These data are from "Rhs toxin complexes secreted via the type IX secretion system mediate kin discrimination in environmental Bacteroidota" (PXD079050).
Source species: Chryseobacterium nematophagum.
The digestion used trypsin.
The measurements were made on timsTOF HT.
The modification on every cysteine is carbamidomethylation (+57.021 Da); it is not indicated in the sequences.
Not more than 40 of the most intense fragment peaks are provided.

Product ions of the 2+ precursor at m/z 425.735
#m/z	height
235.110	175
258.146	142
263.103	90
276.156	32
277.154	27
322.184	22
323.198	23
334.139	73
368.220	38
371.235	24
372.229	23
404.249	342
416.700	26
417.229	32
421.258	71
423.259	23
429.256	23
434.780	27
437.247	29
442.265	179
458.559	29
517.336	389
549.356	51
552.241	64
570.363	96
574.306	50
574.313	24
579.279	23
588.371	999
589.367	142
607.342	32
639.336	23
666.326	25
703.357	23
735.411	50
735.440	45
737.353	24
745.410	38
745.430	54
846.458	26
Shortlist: {"DFAIKEK": 0.99}
Theoretical neutral mass: 849.4596 Da | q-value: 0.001 | Protein match: Phosphoribosylamine--glycine ligase (purD, A0A3M7LCL0) | Residues: 54-60 | Species: Chryseobacterium nematophagum | Precursor neutral mass: 849.455 Da
Assigned peaks:
235.110 → a2
258.146 → y2-H2O
263.103 → b2
276.156 → y2
334.139 → b3
368.220 → y6²⁺
404.249 → y3
417.229 → precursor-NH3²⁺
442.265 → internal AIKE
517.336 → y4
570.363 → y5-H2O
588.371 → y5
735.440 → y6